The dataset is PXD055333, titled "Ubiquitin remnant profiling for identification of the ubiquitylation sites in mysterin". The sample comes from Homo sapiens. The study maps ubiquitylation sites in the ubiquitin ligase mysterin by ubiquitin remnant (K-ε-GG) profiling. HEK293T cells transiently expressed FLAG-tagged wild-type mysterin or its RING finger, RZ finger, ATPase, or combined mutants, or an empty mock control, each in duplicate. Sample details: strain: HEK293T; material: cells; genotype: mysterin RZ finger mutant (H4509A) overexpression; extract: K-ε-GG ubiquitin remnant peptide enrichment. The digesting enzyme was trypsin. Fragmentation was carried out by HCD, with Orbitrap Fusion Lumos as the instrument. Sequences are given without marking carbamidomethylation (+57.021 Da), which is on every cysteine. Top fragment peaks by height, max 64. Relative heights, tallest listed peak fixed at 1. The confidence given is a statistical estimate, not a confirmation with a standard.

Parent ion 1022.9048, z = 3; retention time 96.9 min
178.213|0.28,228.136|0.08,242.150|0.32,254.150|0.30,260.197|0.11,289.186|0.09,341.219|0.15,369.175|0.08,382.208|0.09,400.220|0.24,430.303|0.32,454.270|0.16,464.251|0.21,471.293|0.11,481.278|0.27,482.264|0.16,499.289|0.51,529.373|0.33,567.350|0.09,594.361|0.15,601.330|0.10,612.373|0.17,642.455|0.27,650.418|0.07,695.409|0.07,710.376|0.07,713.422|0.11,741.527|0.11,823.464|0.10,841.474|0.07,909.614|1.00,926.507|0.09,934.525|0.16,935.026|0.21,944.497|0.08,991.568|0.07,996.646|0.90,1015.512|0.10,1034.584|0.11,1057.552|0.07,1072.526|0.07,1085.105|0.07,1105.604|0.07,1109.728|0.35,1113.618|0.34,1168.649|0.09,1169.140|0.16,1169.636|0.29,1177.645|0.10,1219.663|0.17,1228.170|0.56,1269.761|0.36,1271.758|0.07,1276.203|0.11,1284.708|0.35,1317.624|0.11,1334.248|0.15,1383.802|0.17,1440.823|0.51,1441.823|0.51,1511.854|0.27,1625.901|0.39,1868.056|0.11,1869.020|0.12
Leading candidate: GTIQVITQGTSLK[GG]NAGNCLSPAVIVGLLK
Assignment confidence: 99%
Chemical formula: C133H232N38O42S; Precursor error: +0.6 ppm; Protein's organism: Homo sapiens; Neutral mass: 3065.693 Da; Residues the ladder does not order: G1-Q4, S11-L12, P21-A22, G26-L27, L28-K29
Annotated peaks: 228.136: QV internal | 242.150: IQ internal | 254.150: b3-H2O | 260.197: y2 | 341.219: IQV internal | 382.208: b4-H2O | 400.220: b4 | 430.303: y4 | 471.293: a5 | 481.278: b5-H2O | 482.264: b5-NH3 | 499.289: b5 | 529.373: y5 | 594.361: b6-H2O | 612.373: b6 | 642.455: y6 | 695.409: b7-H2O | 713.422: b7 | 741.527: y7 | 823.464: b8-H2O | 841.474: b8 | 909.614: y9 | 934.525: y17(2+) | 935.026: y17(2+) 13C | 996.646: y10 | 1034.584: y19(2+) | 1085.105: y20(2+) | 1109.728: y11 | 1113.618: y21(2+) | 1168.649: y22-H2O(2+) | 1169.140: y22-NH3(2+) | 1169.636: y22-NH3(2+) 13C | 1177.645: y22(2+) | 1219.663: y23-NH3(2+) | 1228.170: y23(2+) | 1269.761: y12 | 1276.203: y24-NH3(2+) | 1284.708: y24(2+) | 1334.248: y25(2+) | 1383.802: y13 | 1440.823: y14 | 1441.823: y14 13C | 1511.854: y15 | 1625.901: y16 | 1868.056: y17